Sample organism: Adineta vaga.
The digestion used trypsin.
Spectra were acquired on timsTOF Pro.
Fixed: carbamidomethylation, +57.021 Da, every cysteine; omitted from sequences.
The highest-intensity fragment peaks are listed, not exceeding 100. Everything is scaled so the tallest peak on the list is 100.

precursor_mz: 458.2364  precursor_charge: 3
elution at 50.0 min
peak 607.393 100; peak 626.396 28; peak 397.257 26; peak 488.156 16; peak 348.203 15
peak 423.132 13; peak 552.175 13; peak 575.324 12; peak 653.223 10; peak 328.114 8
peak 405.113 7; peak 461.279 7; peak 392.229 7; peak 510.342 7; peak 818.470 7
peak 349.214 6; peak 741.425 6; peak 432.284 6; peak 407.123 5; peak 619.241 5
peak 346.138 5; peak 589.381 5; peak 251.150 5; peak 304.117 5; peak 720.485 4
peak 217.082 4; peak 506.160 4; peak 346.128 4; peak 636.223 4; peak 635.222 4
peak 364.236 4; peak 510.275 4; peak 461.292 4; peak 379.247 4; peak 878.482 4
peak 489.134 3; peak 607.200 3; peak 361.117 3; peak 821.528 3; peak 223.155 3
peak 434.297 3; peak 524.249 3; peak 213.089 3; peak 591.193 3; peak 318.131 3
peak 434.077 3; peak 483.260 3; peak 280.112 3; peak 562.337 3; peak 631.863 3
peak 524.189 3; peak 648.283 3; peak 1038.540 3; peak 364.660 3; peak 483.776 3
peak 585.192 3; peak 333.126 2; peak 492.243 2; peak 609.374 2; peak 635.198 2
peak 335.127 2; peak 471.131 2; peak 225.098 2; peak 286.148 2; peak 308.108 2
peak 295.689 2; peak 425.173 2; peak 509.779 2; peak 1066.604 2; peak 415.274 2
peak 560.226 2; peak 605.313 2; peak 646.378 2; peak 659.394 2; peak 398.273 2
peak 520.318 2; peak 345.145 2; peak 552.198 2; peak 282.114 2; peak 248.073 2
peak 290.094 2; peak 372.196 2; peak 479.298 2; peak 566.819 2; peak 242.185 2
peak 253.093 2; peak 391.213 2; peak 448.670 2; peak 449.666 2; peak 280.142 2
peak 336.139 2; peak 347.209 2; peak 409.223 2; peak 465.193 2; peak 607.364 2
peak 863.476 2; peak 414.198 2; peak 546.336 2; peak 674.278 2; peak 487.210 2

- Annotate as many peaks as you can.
  y3+ +HLK	397.257
y4+ +I	510.342
y5+ +P	607.393
y6+ +L	720.485
y7+ +T	821.528
b2+ +FC	308.108
b3+ +D	423.132
b4+ +E	552.175
b5+ +T	653.223
y2-H2O+	242.185
y3-H2O+	379.247
y5-NH3++	295.689
b2-H2O+	290.094
b5-H2O+	635.222
a2+	280.112
int DET-H2O	328.114
int DET	346.128
int PIH	348.203
int IHL	364.236
int LPIH	461.292
int CDET	506.160

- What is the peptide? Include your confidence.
  1) FCDETLPIHLK, 99%